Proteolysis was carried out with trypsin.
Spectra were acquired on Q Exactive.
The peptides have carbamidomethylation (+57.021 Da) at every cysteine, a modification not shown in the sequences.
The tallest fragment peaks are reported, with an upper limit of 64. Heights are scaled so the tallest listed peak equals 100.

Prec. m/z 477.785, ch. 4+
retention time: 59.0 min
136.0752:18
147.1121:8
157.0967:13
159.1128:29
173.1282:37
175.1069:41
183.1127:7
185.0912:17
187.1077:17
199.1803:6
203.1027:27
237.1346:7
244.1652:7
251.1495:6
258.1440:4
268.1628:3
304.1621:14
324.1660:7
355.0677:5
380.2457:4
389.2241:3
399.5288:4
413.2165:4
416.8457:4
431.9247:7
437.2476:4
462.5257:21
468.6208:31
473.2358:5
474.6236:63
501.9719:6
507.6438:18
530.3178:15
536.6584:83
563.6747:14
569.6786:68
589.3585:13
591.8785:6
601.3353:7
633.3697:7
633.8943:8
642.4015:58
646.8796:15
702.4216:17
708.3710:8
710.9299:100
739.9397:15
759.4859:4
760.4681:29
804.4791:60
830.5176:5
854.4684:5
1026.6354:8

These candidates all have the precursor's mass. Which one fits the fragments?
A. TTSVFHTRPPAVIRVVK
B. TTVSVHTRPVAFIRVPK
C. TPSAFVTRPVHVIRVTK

Candidate B: TTVSVHTRPVAFIRVPK.

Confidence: confident
Marked peaks: [(147.1121, "y1+"), (244.1652, "y2+"), (759.4859, "y6+"), (380.2457, "y6++"), (830.5176, "y7+"), (1026.6354, "y9+"), (591.8785, "y10++"), (642.4015, "y11++"), (710.9299, "y12++"), (760.4681, "y13++"), (203.1027, "b2+"), (633.8943, "y11-NH3++"), (702.4216, "y12-NH3++"), (185.0912, "b2-H2O+"), (304.1621, "b6-H2O++"), (708.3710, "b7-H2O+"), (175.1069, "a2+"), (268.1628, "int. PVA"), (324.1660, "int. SVH")]